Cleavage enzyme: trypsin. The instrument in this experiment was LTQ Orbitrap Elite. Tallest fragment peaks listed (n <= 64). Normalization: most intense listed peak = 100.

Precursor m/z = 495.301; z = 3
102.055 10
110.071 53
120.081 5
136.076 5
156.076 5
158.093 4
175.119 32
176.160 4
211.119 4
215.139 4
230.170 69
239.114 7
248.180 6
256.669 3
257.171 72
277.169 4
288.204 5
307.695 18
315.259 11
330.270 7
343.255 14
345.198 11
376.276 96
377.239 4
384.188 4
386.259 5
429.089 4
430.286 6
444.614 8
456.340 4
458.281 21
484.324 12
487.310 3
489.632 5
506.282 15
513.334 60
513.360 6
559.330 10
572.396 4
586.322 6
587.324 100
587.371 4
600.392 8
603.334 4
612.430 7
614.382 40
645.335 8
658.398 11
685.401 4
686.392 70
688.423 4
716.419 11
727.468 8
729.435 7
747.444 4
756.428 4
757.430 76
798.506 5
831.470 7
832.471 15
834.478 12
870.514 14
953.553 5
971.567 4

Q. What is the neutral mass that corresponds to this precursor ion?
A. The value is 1482.881 Da, the product of (m/z − 1.00728) and 3.

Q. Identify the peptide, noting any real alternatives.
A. {"[+229.1629]-DLEVALTHK[+229.1629]": 0.99}

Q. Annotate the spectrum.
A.
y1 376.28
y2 513.33
y2++ 257.17
y3 614.38
y3++ 307.70
y4 727.47
y5 798.51
b1 345.20
b2 458.28
b3 587.32
b4 686.39
b5 757.43
b6 870.51
b7 971.57
b7-H2O 953.55
a2 430.29
a3 559.33
a4 658.40
a5 729.44
int(TH-CO) 211.12
int(LT) 215.14
int(TH) 239.11
imm. E 102.06
imm. H 110.07
tag ion 230.17

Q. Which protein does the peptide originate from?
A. MIA SH3 domain ER export factor 3 (Mia3, A0ABK0LMS4), residues 1456 to 1464.

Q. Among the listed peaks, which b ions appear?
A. b1, b2, b3, b4, b5, b6 and b7.

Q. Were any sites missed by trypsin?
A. No site was missed.